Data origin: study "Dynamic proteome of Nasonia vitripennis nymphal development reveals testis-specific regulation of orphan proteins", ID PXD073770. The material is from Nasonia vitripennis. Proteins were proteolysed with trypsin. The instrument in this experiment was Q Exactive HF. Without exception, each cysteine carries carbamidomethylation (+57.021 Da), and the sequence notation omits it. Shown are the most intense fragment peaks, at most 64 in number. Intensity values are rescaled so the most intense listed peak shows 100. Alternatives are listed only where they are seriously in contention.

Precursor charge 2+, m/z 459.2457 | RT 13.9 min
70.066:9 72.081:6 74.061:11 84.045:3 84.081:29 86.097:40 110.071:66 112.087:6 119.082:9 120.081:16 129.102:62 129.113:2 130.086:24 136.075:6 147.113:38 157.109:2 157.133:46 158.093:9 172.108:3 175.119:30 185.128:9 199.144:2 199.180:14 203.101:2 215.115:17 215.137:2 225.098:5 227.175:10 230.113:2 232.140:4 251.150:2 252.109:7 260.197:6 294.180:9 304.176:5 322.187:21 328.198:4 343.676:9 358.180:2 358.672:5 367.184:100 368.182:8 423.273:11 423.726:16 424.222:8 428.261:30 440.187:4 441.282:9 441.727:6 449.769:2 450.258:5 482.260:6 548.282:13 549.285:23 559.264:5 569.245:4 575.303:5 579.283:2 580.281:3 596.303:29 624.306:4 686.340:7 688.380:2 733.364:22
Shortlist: {"ALHNTSFK": "near certain"}
Modifications: none | Chemical formula: C41H64N12O12 | Theoretical neutral mass: 916.4767 Da | Matched intensity: 65% | Backbone bonds with an ion: 6 of 7
Peak assignments: 147.11 y(1) | 294.18 y(2) | 482.26 y(4) | 596.30 y(5) | 733.36 y(6) | 367.18 y(6)++ | 423.73 y(7)++ | 185.13 b(2) | 322.19 b(3) | 624.31 b(6) | 129.10 y(1)-H2O | 130.09 y(1)-NH3 | 358.18 y(6)-H2O++ | 358.67 y(6)-NH3++ | 304.18 b(3)-H2O | 157.13 a(2) | 251.15 internal-LH | 252.11 internal-HN | 440.19 internal-HNTS | 74.06 imm(T) | 84.08 imm(K-NH3) | 86.10 imm(L/I) | 110.07 imm(H) | 120.08 imm(F)